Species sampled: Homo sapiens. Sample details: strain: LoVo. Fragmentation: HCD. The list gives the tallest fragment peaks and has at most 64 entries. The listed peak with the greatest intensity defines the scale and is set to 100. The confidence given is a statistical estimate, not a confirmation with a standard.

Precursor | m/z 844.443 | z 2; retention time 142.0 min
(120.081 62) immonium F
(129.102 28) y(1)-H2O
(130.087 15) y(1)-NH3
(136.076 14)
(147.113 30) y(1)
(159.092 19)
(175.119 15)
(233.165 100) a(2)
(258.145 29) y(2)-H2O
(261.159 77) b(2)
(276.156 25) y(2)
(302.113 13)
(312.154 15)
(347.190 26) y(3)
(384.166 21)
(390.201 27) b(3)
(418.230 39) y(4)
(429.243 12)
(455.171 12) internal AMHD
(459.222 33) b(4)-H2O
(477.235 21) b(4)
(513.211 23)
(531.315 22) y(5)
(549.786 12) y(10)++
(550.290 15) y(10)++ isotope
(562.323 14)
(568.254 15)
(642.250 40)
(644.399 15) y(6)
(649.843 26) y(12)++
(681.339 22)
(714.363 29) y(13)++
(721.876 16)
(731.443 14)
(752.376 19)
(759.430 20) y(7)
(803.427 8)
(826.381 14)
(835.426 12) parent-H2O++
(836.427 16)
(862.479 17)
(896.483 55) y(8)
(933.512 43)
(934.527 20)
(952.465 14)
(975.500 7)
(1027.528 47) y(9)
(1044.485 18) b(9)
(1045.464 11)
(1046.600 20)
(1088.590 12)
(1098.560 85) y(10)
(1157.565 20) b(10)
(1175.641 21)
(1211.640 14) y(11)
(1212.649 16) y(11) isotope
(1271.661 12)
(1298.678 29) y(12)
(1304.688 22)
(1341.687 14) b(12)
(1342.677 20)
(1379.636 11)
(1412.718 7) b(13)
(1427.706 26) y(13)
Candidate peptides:
1. FLESIAMHDIIAAEK [0.99]
Molecular formula: C76H122N18O23S
Calculated mass: 1686.8651 Da
Explained intensity: 65%
Cleavages seen: 13 of 14
Protein: DNA-dependent protein kinase catalytic subunit (PRKDC, P78527)
Neutral mass: 1686.871 Da